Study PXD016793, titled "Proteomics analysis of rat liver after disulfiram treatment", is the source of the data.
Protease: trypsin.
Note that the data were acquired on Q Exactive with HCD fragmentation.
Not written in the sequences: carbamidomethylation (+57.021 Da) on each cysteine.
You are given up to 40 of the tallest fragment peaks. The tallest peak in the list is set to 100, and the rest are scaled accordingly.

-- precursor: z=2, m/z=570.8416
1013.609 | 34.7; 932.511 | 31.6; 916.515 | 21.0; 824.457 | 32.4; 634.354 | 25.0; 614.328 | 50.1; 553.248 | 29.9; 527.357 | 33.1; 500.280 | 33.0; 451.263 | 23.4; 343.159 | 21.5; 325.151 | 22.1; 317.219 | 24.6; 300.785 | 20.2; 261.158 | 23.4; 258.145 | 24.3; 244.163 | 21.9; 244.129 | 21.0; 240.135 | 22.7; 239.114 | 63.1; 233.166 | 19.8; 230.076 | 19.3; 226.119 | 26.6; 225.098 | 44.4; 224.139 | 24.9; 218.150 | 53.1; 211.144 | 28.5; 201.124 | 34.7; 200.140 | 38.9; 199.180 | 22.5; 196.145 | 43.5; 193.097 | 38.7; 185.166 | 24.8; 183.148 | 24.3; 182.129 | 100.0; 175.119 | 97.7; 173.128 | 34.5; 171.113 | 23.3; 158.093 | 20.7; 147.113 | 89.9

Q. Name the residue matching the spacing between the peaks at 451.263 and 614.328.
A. Observed difference: 163.065. Matching residue: tyrosine (Y). Residue mass: 163.063.

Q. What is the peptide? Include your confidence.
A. HTVLYPLVAK
Reliability: firm, 99%

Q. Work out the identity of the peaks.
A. 147.113 (y_1 +K), 218.150 (y_2 +A), 317.219 (y_3 +V), 527.357 (y_5 +PL), 239.114 (b_2 +HT), 451.263 (b_4 +VL), 614.328 (b_5 +Y), 824.457 (b_7 +PL), 200.140 (y_2-H2O), 201.124 (y_2-NH3)